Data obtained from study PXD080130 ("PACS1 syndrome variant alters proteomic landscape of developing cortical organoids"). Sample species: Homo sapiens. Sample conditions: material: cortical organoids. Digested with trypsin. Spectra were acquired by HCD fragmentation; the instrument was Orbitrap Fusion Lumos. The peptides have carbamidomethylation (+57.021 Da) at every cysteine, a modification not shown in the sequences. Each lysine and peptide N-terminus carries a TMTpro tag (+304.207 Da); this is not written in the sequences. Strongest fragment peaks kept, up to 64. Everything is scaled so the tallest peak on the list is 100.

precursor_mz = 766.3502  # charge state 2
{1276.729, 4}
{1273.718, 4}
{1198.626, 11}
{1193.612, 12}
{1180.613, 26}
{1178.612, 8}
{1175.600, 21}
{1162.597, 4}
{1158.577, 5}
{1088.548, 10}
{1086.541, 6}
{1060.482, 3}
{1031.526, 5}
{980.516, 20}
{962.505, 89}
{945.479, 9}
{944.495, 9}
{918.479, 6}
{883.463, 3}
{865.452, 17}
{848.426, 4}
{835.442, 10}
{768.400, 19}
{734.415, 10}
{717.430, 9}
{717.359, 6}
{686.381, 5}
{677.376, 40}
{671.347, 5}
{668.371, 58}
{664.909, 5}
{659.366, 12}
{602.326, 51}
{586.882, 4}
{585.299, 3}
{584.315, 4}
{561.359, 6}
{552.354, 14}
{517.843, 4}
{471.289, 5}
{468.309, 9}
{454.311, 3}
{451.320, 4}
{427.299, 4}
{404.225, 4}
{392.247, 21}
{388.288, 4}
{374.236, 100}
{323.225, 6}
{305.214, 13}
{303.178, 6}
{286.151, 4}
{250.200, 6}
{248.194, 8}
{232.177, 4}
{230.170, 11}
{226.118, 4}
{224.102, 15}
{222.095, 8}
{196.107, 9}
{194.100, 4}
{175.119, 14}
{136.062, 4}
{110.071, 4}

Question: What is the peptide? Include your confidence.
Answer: S[Phospho]PPPS[Phospho]PTTQR (prob. 99%)

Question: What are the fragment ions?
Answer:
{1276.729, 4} ?
{1273.718, 4} ?
{1198.626, 11} ?
{1193.612, 12} ?
{1180.613, 26} ?
{1178.612, 8} ?
{1175.600, 21} ?
{1162.597, 4} ?
{1158.577, 5} ?
{1088.548, 10} ?
{1086.541, 6} ?
{1060.482, 3} y9
{1031.526, 5} ?
{980.516, 20} ?
{962.505, 89} y9-98
{945.479, 9} ?
{944.495, 9} ?
{918.479, 6} ?
{883.463, 3} ?
{865.452, 17} y8-98
{848.426, 4} ?
{835.442, 10} ?
{768.400, 19} y7-98
{734.415, 10} ?
{717.430, 9} ?
{717.359, 6} parent-98^2
{686.381, 5} ?
{677.376, 40} ?
{671.347, 5} y6-98
{668.371, 58} ?
{664.909, 5} ?
{659.366, 12} ?
{602.326, 51} y5
{586.882, 4} ?
{585.299, 3} y5-17
{584.315, 4} y5-18
{561.359, 6} ?
{552.354, 14} ?
{517.843, 4} ?
{471.289, 5} b2-98
{468.309, 9} ?
{454.311, 3} ?
{451.320, 4} ?
{427.299, 4} ?
{404.225, 4} y3
{392.247, 21} ?
{388.288, 4} ?
{374.236, 100} ?
{323.225, 6} ?
{305.214, 13} cleaved tag
{303.178, 6} y2
{286.151, 4} y2-17
{250.200, 6} ?
{248.194, 8} ?
{232.177, 4} ?
{230.170, 11} ?
{226.118, 4} ?
{224.102, 15} ?
{222.095, 8} ?
{196.107, 9} ?
{194.100, 4} ?
{175.119, 14} y1
{136.062, 4} ?
{110.071, 4} ?

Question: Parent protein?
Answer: Dynamin-3 (DNM3, Q9UQ16), residues 769 to 778.

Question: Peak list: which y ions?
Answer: y1, y2, y3, y5 and y9.

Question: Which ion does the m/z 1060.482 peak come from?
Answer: m/z 1060.482 corresponds to y9, i.e. the last 9 residues (PPPSPTTQR), charge 1+.

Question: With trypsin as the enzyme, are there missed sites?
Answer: Zero.